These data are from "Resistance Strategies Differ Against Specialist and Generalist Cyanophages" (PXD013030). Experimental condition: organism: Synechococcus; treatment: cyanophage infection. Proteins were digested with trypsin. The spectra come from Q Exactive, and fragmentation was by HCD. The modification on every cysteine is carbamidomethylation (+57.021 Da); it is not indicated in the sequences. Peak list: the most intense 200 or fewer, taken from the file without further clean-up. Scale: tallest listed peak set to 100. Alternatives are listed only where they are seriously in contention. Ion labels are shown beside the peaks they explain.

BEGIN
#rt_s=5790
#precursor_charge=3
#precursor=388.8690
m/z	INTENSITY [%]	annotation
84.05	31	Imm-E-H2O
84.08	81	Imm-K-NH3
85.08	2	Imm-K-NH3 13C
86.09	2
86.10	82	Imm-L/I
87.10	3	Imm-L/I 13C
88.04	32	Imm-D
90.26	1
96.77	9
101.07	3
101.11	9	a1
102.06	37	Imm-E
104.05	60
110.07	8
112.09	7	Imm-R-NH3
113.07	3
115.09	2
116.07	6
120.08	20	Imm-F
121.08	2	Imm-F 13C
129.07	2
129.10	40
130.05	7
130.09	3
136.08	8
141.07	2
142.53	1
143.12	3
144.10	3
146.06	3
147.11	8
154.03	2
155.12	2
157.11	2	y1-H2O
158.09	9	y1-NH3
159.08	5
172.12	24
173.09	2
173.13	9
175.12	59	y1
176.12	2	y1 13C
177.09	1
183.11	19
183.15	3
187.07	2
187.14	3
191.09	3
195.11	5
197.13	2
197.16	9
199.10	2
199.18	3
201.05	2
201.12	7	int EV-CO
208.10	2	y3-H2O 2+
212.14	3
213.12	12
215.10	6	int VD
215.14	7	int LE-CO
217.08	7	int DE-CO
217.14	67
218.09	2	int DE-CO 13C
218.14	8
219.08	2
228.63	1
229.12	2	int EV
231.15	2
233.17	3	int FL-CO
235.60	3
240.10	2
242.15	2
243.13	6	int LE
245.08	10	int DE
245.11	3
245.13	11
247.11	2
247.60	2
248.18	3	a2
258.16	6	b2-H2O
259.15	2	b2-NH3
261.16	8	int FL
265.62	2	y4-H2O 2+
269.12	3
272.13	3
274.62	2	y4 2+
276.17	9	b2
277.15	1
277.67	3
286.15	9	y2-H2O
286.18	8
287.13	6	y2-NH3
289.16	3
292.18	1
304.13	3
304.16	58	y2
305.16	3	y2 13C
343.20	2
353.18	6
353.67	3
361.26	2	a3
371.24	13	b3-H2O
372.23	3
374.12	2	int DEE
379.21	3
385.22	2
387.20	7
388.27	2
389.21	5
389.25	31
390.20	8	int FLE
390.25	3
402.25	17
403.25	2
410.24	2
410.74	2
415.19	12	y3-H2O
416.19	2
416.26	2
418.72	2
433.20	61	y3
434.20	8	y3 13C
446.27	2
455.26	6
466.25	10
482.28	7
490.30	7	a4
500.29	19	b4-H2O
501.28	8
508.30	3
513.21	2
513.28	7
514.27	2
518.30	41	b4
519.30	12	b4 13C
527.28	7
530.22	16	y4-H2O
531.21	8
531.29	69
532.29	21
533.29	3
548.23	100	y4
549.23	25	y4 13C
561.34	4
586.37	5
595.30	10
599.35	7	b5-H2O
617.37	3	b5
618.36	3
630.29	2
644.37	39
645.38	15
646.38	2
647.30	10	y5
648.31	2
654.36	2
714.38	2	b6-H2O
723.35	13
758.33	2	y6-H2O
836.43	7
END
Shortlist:
- KFLEVDEER - 0.99
Monoisotopic mass: 1163.5823 Da; Precursor error: +2.5 ppm; Matched intensity: 54%; Bonds covered: 6 of 8; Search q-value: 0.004; Neutral mass: 1163.585 Da; Cleavage: one end was not made by the enzyme; Stretches of unproven order: K1-F2, L3-E4